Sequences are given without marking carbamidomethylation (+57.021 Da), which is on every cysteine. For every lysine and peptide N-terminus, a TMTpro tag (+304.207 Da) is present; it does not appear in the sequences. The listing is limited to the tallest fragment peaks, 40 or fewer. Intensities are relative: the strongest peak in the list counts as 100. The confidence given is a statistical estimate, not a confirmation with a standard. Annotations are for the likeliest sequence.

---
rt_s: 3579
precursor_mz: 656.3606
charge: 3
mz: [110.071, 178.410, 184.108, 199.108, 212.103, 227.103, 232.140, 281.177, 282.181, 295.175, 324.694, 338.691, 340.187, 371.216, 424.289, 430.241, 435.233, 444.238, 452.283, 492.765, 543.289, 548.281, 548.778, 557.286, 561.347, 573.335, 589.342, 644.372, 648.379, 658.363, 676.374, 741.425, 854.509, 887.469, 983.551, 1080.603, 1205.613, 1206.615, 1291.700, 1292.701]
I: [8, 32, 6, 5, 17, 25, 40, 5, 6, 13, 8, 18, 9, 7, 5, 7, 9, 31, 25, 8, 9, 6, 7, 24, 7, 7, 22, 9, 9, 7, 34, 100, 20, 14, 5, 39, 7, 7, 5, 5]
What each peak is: [(110.071, "imm(H)"), (184.108, "PN-CO internal"), (199.108, "PE-CO internal"), (212.103, "PN internal"), (227.103, "PE internal"), (232.140, "y2"), (282.181, "IPA internal"), (295.175, "b2++"), (338.691, "b3++"), (340.187, "PEI internal"), (371.216, "y7++"), (424.289, "a1"), (435.233, "b5-H2O++"), (444.238, "b5++"), (452.283, "b1"), (492.765, "b6++"), (548.281, "b7-H2O++"), (548.778, "b7-NH3++"), (557.286, "b7++"), (561.347, "a2"), (573.335, "y5"), (589.342, "b2"), (644.372, "y6"), (648.379, "a3"), (658.363, "b3-H2O"), (676.374, "b3"), (741.425, "y7"), (854.509, "y8"), (887.469, "b5"), (983.551, "y9"), (1080.603, "y10"), (1291.700, "y12"), (1292.701, "y12 13C")]
Candidates, best first:
1. FHSPNPEIPALLDGR | 0.99
Modified residues: only the fixed ones
Molecular formula: C83[13C]7H140N22[15N]2O25
Calculated monoisotopic mass: 1966.0597 Da
Mass error: +0.1 ppm
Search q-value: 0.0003
From protein: Fatty acid synthase (FASN, P49327)

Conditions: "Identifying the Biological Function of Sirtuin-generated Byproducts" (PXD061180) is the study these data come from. Organism(s): Homo sapiens. Recorded for this sample: strain: HCT116; material: cell lysate; extract: soluble fraction after 48-58 °C heat gradient; multiplexed treatments: water control, O-acetyl-ADP-ribose, ADP-ribose, nicotinamide, NAD, AMP (1 mM each). enzyme=trypsin. Peptides were fragmented with HCD and the spectra were recorded on Orbitrap Fusion Lumos.